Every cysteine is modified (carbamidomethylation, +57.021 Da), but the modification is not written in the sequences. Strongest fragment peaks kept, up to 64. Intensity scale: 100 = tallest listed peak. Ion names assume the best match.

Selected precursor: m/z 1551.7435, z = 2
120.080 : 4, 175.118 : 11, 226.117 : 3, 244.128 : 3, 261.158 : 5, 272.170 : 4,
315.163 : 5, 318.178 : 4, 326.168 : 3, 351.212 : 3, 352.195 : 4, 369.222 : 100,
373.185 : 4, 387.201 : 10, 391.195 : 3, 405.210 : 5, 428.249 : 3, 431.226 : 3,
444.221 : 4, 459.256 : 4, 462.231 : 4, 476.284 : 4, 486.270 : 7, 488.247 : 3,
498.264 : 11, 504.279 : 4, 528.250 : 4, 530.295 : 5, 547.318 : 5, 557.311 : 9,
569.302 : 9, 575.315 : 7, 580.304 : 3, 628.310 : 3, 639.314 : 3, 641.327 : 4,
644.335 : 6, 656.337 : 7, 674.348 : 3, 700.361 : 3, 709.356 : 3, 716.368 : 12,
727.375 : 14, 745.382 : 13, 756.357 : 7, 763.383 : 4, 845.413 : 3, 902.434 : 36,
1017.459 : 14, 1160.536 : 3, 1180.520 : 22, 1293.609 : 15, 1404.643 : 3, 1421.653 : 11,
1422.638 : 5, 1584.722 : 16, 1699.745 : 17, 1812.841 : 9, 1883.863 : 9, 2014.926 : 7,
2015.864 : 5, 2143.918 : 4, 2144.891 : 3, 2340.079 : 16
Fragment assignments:
175.118 y1 +R
272.170 y2 +P
369.222 y3 +P
498.264 y4 +E
569.302 y5 +A
716.368 y6 +F
845.413 y7 +E
902.434 y8 +G
1017.459 y9 +D
1180.520 y10 +Y
1293.609 y11 +L
1421.653 y12 +Q
1584.722 y13 +Y
1699.745 y14 +D
1812.841 y15 +L
1883.863 y16 +A
2014.926 y17 +M
2340.079 y20 +PVE
261.158 b2 +LF
318.178 b3 +G
405.210 b4 +S
504.279 b5 +V
575.315 b6 +A
763.383 b8 +ST
351.212 y3-18
352.195 y3-17
1404.643 y12-17
387.201 b4-18
486.270 b5-18
557.311 b6-18
644.335 b7-18
745.382 b8-18
476.284 a5
547.318 a6
226.117 int. GSV-18
244.128 int. GSV
315.163 int. GSVA
326.168 int. PVE
391.195 int. FGSV
528.250 int. PVEMA
641.327 int. PVEMAL
120.080 Imm-F
Likeliest peptide: LFGSVASTPVEMALDYQLYDGEFAEPPR
Conf.: 99%
Modified residues: none
Precursor error: +1.0 ppm
Intensity explained: 82%
Backbone bonds with an ion: 23 of 27
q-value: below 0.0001

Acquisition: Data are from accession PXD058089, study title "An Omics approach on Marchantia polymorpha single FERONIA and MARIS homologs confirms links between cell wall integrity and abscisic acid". Species sampled: Marchantia polymorpha. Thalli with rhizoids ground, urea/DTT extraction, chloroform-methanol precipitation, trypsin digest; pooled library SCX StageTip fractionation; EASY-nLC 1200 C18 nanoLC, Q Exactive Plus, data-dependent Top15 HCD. Enzyme: trypsin. Run on Q Exactive Plus, fragmented with HCD.